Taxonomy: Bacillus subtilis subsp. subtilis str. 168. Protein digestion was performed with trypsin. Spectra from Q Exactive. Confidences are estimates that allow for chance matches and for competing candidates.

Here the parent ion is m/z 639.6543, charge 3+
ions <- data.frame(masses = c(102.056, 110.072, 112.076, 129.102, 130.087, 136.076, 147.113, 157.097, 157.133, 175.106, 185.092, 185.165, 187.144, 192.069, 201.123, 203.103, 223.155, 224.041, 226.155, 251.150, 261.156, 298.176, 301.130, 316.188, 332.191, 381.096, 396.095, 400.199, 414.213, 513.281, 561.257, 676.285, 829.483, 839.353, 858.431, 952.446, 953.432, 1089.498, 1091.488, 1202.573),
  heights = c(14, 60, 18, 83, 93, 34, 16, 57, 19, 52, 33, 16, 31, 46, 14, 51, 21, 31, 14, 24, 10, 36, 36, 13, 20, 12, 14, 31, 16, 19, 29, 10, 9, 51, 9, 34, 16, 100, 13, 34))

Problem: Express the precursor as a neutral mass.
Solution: The m/z less the proton mass (1.00728), all multiplied by 3, is 1915.941 Da.

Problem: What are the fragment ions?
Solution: 102.056 imm. E, 110.072 imm. H, 136.076 imm. Y, 175.106 a2, 185.092 b2-H2O, 203.103 b2, 223.155 internal HI-CO, 251.150 internal HI, 298.176 b3-H2O, 301.130 internal YH, 316.188 b3, 400.199 internal VYH, 414.213 y3-H2O, 513.281 internal IVYH, 561.257 y4, 676.285 y5, 839.353 y6, 952.446 y7, 1089.498 y8, 1202.573 y9

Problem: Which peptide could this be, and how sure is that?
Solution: TTIVYHIHIYDEQER
Confidence in the match: almost certain

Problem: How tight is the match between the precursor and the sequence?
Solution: m/z (calc) = 639.6549; error = -0.9 ppm.